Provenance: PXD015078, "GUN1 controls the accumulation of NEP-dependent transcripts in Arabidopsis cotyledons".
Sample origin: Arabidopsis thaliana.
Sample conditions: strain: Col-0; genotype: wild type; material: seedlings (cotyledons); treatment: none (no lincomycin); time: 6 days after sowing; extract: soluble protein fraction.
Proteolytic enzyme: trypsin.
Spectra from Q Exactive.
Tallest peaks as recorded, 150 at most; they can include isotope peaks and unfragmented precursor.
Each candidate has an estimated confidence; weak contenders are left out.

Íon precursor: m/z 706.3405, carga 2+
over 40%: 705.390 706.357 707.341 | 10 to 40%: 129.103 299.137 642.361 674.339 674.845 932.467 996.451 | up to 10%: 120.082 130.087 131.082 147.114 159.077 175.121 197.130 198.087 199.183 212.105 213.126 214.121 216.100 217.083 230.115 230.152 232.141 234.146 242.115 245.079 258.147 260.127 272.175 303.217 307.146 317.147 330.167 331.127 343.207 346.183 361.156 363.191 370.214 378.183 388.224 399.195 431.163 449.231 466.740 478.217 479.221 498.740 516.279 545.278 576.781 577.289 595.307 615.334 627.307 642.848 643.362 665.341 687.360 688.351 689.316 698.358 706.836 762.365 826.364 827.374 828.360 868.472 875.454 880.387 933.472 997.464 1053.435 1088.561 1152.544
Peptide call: SATGVGIM(+15.99)M(+15.99)NDRK
How sure: very high
Mods: oxidation on M8 and oxidation on M9
Calculated mass: 1410.6595 Da
Precursor mass error: +4.9 ppm
Share of listed intensity explained: 32%
Backbone bonds with an ion: 8 of 12
Residues the ladder does not order: S1-A2, G6-I7, N10-D11
What each peak is: 147.114 = y1, 303.217 = y2, 826.364 = y6, 996.451 = y8, 498.740 = y8(2+), 1152.544 = y10, 576.781 = y10(2+), 627.307 = y11(2+), 159.077 = b2, 260.127 = b3, 317.147 = b4, 880.387 = b9, 129.103 = y1-H2O, 130.087 = y1-NH3, 762.365 = y6-CH4SO, 932.467 = y8-CH4SO, 466.740 = y8-CH4SO(2+), 1088.561 = y10-CH4SO, 595.307 = y11-CH4SO(2+), 242.115 = b3-H2O, 299.137 = b4-H2O, 131.082 = a2, 674.339 = prec-CH4SO(2+), 212.105 = ATG-H2O internal, 214.121 = GVG internal, 230.115 = ATG internal, 258.147 = TGV internal, 674.845 = prec-CH4SO(2+) isotope, 933.472 = y8-CH4SO isotope